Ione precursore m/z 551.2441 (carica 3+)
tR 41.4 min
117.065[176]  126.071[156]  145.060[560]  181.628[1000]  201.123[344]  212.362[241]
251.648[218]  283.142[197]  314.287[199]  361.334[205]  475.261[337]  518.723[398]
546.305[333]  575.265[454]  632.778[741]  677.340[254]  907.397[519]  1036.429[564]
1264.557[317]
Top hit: SGGSVDLEDDMAGKDR
Confidence: firm
Modifications: none | Monoisotopic mass: 1650.7155 Da | Precursor mass error: -3.1 ppm | Share of listed intensity explained: 65% | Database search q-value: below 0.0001 | Neutral mass: 1650.710 Da
Peak identities: [(117.065, "a2+"), (145.060, "b2+"), (475.261, "y4+"), (518.723, "y9++"), (546.305, "y5+"), (575.265, "y10++"), (632.778, "y11++"), (677.340, "y6+"), (907.397, "y8+"), (1036.429, "y9+"), (1264.557, "y11+")]

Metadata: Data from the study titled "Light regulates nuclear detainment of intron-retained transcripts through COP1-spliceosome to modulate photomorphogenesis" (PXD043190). In terms of species, the sample is from Arabidopsis thaliana. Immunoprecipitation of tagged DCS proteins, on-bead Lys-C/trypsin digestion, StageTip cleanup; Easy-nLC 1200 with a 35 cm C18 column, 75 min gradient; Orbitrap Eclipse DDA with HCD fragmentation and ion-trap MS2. Experimental condition: genotype: DCS1 overexpression (YFP tag); treatment: immunoprecipitation bait DCS1 (YFP tag). The protease here was trypsin. The data were collected using HCD fragmentation.